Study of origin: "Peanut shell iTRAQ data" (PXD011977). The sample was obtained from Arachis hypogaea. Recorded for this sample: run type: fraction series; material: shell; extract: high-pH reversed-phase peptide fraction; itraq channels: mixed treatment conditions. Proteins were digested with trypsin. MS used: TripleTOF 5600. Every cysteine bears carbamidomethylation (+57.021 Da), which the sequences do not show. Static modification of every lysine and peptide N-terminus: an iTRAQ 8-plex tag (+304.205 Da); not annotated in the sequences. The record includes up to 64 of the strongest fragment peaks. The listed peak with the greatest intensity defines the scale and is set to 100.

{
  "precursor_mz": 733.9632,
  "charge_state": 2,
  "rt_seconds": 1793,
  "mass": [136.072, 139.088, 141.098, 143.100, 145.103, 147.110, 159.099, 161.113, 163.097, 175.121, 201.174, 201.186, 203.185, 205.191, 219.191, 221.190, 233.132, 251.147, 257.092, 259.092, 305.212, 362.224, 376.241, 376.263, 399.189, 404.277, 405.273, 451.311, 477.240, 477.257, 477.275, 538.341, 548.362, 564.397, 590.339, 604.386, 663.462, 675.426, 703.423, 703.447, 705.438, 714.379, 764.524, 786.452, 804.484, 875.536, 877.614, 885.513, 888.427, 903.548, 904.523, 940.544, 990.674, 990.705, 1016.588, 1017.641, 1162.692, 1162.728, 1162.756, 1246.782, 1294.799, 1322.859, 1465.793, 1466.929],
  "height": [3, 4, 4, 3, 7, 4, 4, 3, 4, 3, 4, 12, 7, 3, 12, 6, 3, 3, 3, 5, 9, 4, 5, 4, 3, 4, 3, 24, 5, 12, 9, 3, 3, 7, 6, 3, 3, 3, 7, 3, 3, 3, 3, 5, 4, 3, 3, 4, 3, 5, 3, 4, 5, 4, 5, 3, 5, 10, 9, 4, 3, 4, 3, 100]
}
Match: GDLLTVLK [almost certain, 99%]
Mods: only the fixed ones
Molecular formula: C53[13C]14H119N15[15N]2O18
Calculated mass: 1465.9329 Da
Measured neutral mass: 1465.912 Da
Assigned peaks: precursor+ = 1466.929 | y1+ = 451.311 | b2+ = 477.257 | whole tag = 305.212 | b4+ = 703.423 | y2+ = 564.397 | b3+ = 590.339 | b5-H2O+ = 786.452 | y6+ = 990.674 | b6+ = 903.548 | b6-H2O+ = 885.513 | b5+ = 804.484 | b1+ = 362.224 | y3+ = 663.462 | y4+ = 764.524 | a4+ = 675.426 | y5+ = 877.614